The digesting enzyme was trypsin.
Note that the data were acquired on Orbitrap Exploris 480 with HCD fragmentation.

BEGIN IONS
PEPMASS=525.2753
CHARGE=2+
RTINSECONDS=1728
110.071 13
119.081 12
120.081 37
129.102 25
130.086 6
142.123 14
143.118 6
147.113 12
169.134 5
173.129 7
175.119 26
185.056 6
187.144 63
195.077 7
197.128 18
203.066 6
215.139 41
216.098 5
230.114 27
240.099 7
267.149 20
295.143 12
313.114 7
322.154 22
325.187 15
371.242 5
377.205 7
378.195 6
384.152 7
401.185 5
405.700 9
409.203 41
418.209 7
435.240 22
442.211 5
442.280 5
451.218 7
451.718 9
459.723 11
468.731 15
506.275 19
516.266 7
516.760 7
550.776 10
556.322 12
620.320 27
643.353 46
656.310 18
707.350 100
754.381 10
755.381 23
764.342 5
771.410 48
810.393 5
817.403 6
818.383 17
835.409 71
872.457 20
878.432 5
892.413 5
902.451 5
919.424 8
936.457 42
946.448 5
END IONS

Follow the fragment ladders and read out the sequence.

The precursor, m/z 525.2753 with charge state 2+, has neutral mass 1048.536 Da.

y series | from C-terminus | start H2O + H+ (19.018):
y1 175.119: +156.101 = R
y2 322.154: +147.035 = M(+15.99)
y3 435.240: +113.086 = L/I
y4 506.275: +71.035 = A
y5 620.320: +114.045 = N
y6 707.350: +87.030 = S
y7 835.409: +128.059 = Q
y8 936.457: +101.048 = T
Between the last y ion and the whole peptide (MH+): 113.09 = L/I

Matched peptide: ITQSNAIM(+15.99)R. Calculated mass: 1048.534 Da. Caveat: nothing in these steps tells L from I.

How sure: almost certain
Peaks accounted for:
175.119: y1 +R
322.154: y2 +M(+15.99)
435.240: y3 +I
506.275: y4 +A
620.320: y5 +N
707.350: y6 +S
835.409: y7 +Q
418.209: y7^2
936.457: y8 +T
468.731: y8^2
215.139: b2 +IT
371.242: y3-CH4SO
442.280: y4-CH4SO
556.322: y5-CH4SO
643.353: y6-CH4SO
771.410: y7-CH4SO
817.403: y7-H2O
818.383: y7-NH3
409.203: y7-H2O^2
872.457: y8-CH4SO
919.424: y8-NH3
459.723: y8-H2O^2
197.128: b2-H2O
325.187: b3-H2O
187.144: a2
516.266: p-H2O^2
516.760: p-NH3^2
216.098: int. QS
230.114: int. TQ